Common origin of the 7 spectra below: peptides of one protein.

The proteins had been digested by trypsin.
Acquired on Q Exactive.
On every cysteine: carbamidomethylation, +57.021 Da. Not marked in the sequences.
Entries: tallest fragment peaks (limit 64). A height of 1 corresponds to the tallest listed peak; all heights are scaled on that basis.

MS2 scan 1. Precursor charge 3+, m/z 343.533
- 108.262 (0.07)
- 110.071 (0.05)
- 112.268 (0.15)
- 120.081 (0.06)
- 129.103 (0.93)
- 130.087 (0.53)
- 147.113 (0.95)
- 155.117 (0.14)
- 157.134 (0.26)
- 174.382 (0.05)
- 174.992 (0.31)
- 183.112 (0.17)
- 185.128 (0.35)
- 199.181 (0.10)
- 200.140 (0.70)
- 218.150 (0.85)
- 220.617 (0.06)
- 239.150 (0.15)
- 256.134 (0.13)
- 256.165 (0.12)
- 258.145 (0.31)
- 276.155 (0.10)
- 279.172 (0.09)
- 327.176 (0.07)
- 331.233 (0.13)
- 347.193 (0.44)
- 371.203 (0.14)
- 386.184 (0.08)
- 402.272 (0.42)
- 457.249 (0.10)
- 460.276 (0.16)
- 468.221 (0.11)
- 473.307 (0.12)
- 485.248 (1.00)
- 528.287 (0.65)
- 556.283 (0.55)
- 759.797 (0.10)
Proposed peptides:
1. VRDNAAALAK, 0.99
Peak annotations: 485.248 -> b4, 147.113 -> y1, 129.103 -> y1-H2O, 218.150 -> y2, 200.140 -> y2-H2O, 528.287 -> a5, 556.283 -> b5, 130.087 -> y1-NH3, 402.272 -> y4, 185.128 -> int. AL, 157.134 -> int. AL-CO, 239.150 -> b2-NH3, 371.203 -> b3, 331.233 -> y3, 256.165 -> int. AAL, 473.307 -> y5, 468.221 -> b4-NH3, 457.249 -> a4, 120.081 -> b2-NH3(2+)

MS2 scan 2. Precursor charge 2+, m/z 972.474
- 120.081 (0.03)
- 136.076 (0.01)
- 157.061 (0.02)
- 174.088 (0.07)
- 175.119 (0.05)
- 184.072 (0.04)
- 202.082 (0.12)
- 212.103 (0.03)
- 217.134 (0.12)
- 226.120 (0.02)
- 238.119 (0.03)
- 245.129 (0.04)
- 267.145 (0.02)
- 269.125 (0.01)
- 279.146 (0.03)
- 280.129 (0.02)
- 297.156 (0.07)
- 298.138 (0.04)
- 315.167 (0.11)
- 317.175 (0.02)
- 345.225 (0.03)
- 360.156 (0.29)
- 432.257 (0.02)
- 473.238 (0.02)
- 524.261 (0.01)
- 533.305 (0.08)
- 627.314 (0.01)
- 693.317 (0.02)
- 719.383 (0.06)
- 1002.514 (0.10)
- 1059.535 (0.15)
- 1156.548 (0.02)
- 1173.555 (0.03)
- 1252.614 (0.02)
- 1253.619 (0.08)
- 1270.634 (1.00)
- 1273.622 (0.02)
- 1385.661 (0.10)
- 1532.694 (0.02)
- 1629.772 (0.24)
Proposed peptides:
1. NSLPFDPNGPWWTSGLR, 0.99
Peak annotations: 1270.634 -> y11, 360.156 -> int. PFD, 1629.772 -> y14, 1059.535 -> y9, 202.082 -> b2, 217.134 -> int. PF-CO, 315.167 -> b3, 1002.514 -> y8, 1385.661 -> y12, 533.305 -> y5, 174.088 -> a2, 297.156 -> b3-H2O, 719.383 -> y6, 175.119 -> y1, 184.072 -> b2-H2O, 298.138 -> b3-NH3, 245.129 -> int. PF, 120.081 -> imm F, 212.103 -> int. PN, 345.225 -> y3, 432.257 -> y4, 1252.614 -> y11-H2O, 473.238 -> int. LPFD, 1156.548 -> y10-NH3, 269.125 -> int. PNG

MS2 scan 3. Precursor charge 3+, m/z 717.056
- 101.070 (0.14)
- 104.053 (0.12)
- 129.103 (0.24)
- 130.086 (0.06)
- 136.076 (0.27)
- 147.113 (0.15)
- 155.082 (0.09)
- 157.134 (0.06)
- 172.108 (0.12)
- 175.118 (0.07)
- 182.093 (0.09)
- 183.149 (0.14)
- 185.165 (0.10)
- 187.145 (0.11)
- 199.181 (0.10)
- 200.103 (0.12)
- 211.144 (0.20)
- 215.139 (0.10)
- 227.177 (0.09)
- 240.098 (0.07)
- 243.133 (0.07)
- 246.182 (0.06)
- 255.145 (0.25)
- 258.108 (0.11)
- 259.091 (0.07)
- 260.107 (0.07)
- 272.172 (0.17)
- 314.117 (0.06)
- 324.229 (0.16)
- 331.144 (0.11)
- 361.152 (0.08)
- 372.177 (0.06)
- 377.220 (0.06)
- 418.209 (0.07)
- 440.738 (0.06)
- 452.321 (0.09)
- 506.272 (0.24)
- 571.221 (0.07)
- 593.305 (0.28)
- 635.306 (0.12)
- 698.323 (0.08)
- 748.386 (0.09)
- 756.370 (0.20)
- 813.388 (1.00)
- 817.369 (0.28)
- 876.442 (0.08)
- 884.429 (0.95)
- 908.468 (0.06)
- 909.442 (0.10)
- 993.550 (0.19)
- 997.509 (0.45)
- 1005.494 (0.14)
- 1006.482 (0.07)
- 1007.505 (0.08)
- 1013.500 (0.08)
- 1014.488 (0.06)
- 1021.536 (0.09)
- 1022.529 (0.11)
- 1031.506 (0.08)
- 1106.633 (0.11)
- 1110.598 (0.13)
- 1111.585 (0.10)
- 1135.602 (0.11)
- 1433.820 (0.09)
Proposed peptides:
1. QAMQEKPLILLAGYSAYPR, 0.99
Peak annotations: 813.388 -> b7, 884.429 -> y8, 997.509 -> y9, 593.305 -> y5, 136.076 -> imm Y, 255.145 -> y2-NH3, 506.272 -> y4, 211.144 -> int. PL, 756.370 -> y6, 272.172 -> y2, 324.229 -> int. PLI, 101.070 -> a1, 183.149 -> int. PL-CO, 1110.598 -> y10, 200.103 -> b2, 104.053 -> imm M, 172.108 -> a2, 1022.529 -> b9-NH3, 258.108 -> int. QE, 331.144 -> b3, 909.442 -> b8-NH3, 199.181 -> int. LI-CO, 452.321 -> int. KPLI, 1433.820 -> y13, 227.177 -> int. LI, 182.093 -> b2-H2O, 698.323 -> b6-H2O, 418.209 -> y3-NH3, 240.098 -> int. QE-H2O, 571.221 -> b5-NH3, 175.118 -> y1, 260.107 -> int. MQ, 314.117 -> b3-NH3, 908.468 -> b8-H2O
Apparently also in the isolation window: KDSVTGNDLTIEQIEEMVK [z=3] - 147.113 -> y1, 246.182 -> y2, 377.220 -> y3, 635.306 -> y5, 817.369 -> b8, 1005.494 -> y8, 1031.506 -> b10

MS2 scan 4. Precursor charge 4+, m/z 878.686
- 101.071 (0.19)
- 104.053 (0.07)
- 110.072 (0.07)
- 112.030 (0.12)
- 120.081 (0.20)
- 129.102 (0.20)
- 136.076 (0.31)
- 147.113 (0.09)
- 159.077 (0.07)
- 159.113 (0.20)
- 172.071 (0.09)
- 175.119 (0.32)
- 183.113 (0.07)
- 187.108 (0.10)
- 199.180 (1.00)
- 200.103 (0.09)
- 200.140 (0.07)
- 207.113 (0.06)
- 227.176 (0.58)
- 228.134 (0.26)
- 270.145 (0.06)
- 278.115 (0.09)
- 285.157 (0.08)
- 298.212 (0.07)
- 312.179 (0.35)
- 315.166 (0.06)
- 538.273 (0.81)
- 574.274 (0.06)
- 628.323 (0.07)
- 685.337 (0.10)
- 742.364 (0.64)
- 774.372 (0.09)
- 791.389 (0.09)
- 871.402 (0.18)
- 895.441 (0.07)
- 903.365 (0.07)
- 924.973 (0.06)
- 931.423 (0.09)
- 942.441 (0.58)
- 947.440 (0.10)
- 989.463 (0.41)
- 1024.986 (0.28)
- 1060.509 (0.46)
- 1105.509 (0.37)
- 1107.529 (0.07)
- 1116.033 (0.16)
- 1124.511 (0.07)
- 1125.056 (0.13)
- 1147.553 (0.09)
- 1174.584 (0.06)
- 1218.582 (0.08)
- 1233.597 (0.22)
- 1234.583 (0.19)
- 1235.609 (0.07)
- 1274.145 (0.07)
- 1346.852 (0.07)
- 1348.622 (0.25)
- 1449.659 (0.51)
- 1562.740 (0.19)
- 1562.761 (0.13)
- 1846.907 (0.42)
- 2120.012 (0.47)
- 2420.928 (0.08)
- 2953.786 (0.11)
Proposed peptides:
1. LIASENYSSLSVQAAMGNLLTDKYAEGFPEHR, 0.99
Peak annotations: 199.180 -> a2, 538.273 -> y4, 742.364 -> y6, 227.176 -> b2, 942.441 -> y8, 1449.659 -> y12, 2120.012 -> y19, 1060.509 -> y19(2+), 1846.907 -> y16, 989.463 -> y17(2+), 1105.509 -> y9, 312.179 -> y2, 175.119 -> y1, 136.076 -> imm Y, 1024.986 -> y18(2+), 228.134 -> int. VQ, 1348.622 -> y11, 1233.597 -> y10, 159.113 -> int. SV-CO, 120.081 -> imm F, 101.071 -> imm Q, 871.402 -> y7, 1116.033 -> y20-NH3(2+), 1562.761 -> y13, 947.440 -> b9-H2O, 685.337 -> y5, 187.108 -> int. SV, 774.372 -> b7-NH3, 278.115 -> int. NY, 791.389 -> b7, 172.071 -> int. GN, 1147.553 -> b11-H2O, 200.103 -> int. QA, 285.157 -> int. GNL, 1274.145 -> y23(2+), 200.140 -> int. VQ-CO, 298.212 -> b3, 895.441 -> y15(2+), 110.072 -> imm H, 628.323 -> b6, 159.077 -> int. AS, 104.053 -> imm M, 315.166 -> int. SVQ

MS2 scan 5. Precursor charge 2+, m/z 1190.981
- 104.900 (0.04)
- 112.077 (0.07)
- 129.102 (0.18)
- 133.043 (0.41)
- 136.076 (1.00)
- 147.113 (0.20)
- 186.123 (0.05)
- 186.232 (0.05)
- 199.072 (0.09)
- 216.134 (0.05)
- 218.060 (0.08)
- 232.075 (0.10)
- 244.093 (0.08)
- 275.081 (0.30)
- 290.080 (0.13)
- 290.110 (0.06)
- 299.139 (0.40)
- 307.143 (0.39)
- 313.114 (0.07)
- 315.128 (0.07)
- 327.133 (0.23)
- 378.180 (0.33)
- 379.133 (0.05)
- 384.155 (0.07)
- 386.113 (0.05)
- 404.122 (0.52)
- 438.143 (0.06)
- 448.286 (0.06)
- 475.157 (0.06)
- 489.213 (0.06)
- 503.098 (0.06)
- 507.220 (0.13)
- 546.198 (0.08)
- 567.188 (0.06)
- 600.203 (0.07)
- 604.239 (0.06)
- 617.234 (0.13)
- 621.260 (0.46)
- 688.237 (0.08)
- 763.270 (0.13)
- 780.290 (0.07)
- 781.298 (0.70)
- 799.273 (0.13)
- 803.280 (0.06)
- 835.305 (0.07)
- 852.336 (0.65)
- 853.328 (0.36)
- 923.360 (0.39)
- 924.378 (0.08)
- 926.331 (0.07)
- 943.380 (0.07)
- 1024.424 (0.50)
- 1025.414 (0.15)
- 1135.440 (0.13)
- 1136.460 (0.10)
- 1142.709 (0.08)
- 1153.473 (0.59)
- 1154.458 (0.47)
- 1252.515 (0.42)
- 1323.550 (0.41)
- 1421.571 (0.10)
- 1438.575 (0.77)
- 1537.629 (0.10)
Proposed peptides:
1. YYGGCENVDAVETAACNEACK, 0.99
Peak annotations: 136.076 -> imm Y, 1438.575 -> y13, 781.298 -> y6, 852.336 -> y7, 1153.473 -> y10, 404.122 -> int. CEN, 1024.424 -> y9, 621.260 -> y5, 1252.515 -> y11, 133.043 -> imm C(cam), 1323.550 -> y12, 299.139 -> a2, 923.360 -> y8, 307.143 -> y2, 378.180 -> y3, 275.081 -> int. CN, 327.133 -> b2, 147.113 -> y1, 129.102 -> y1-H2O, 507.220 -> y4, 1135.440 -> y10-H2O, 290.080 -> int. CE, 1421.571 -> y13-NH3, 232.075 -> int. AC, 244.093 -> int. EN, 218.060 -> int. GC, 384.155 -> b3, 835.305 -> y7-NH3, 943.380 -> b8, 926.331 -> b8-NH3, 315.128 -> int. NEA, 604.239 -> y5-NH3, 438.143 -> int. YGGC, 475.157 -> int. ACNE, 489.213 -> y4-H2O, 386.113 -> int. CEN-H2O

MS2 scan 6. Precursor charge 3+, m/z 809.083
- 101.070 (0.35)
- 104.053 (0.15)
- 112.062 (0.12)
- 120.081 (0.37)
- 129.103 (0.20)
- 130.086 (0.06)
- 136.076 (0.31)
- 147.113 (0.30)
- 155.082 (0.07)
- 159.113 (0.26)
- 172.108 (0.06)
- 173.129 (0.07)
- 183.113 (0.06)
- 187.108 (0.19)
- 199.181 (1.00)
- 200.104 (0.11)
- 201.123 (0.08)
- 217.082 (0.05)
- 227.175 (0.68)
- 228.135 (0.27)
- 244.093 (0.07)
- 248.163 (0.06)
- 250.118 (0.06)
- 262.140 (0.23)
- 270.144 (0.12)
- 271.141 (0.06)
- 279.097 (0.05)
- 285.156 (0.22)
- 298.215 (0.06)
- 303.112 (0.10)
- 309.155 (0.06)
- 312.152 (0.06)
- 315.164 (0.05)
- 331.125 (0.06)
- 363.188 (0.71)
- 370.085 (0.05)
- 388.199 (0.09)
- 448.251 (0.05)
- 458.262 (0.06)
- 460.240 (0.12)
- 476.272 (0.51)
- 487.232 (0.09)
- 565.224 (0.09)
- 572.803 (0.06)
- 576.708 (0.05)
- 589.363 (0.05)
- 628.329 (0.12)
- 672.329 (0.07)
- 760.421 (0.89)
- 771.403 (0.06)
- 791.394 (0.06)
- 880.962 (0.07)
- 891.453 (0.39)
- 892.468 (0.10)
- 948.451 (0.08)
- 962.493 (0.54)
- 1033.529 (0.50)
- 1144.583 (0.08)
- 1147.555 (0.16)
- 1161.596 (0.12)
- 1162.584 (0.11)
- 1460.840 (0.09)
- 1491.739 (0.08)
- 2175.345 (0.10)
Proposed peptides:
1. LIASENYSSLSVQAAMGNLLTDK, 0.99
Peak annotations: 199.181 -> a2, 760.421 -> y7, 363.188 -> y3, 227.175 -> b2, 962.493 -> y9, 476.272 -> y4, 1033.529 -> y10, 891.453 -> y8, 101.070 -> imm Q, 136.076 -> imm Y, 147.113 -> y1, 228.135 -> int. VQ, 159.113 -> int. SV-CO, 262.140 -> y2, 285.156 -> int. GNL, 129.103 -> y1-H2O, 187.108 -> int. SV, 1147.555 -> b11-H2O, 104.053 -> imm M, 628.329 -> b6, 1161.596 -> y11, 200.104 -> int. QA, 303.112 -> int. MGN, 201.123 -> int. SL, 173.129 -> int. SL-CO, 244.093 -> int. EN, 458.262 -> y4-H2O, 183.113 -> int. SL-H2O, 331.125 -> int. SEN, 130.086 -> y1-NH3, 791.394 -> b7, 298.215 -> b3, 172.108 -> int. QA-CO, 271.141 -> int. QAA, 217.082 -> int. SE, 315.164 -> int. SVQ

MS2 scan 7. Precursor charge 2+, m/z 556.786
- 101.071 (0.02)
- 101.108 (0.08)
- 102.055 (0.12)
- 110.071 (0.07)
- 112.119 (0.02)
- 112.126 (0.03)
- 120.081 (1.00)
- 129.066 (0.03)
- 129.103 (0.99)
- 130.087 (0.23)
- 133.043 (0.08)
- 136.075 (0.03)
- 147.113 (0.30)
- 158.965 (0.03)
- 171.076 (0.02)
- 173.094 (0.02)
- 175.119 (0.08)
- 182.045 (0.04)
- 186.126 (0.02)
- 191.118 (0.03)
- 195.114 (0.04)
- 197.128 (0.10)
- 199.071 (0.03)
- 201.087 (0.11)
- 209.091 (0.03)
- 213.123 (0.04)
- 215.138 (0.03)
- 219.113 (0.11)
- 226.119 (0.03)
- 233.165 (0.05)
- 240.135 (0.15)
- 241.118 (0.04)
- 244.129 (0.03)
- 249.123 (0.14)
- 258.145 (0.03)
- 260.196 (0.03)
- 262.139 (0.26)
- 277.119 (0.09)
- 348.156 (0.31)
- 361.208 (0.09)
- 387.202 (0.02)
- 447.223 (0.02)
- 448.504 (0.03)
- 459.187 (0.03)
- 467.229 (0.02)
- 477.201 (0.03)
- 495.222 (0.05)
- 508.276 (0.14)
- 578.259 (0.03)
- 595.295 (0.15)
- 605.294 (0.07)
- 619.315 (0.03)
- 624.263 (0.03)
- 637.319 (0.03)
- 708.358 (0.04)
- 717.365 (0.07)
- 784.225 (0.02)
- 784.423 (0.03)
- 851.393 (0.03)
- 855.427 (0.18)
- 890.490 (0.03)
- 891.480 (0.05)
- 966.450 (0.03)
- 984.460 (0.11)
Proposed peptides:
1. KEFAEFVDK, 0.99
Peak annotations: 120.081 -> imm F, 129.103 -> y1-H2O, 348.156 -> int. EFA, 147.113 -> y1, 262.139 -> y2, 130.087 -> y1-NH3, 855.427 -> y7, 240.135 -> b2-H2O, 249.123 -> int. EF-CO, 508.276 -> y4, 102.055 -> imm E, 219.113 -> int. FA, 201.087 -> int. AE, 984.460 -> y8, 361.208 -> y3, 277.119 -> int. EF, 101.108 -> a1, 605.294 -> b5, 495.222 -> int. FAEF, 708.358 -> y6, 241.118 -> b2-NH3, 966.450 -> b8, 258.145 -> b2, 477.201 -> int. EFAE, 637.319 -> y5, 244.129 -> y2-H2O, 191.118 -> int. FA-CO, 447.223 -> int. AEFV, 387.202 -> b3-H2O, 173.094 -> int. AE-CO

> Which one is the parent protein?
Serine hydroxymethyltransferase (glyA, S6A353, Treponema pedis).

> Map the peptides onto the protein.
LIASENYSSLSVQAAMGNLLTDK (54-76), LIASENYSSLSVQAAMGNLLTDKYAEGFPEHR (54-85), YYGGCENVDAVETAACNEACK (86-106), QAMQEKPLILLAGYSAYPR (223-241), KEFAEFVDK (308-316), VRDNAAALAK (352-361), NSLPFDPNGPWWTSGLR (408-424).

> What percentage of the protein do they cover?
21% of the sequence (108 out of 506 residues).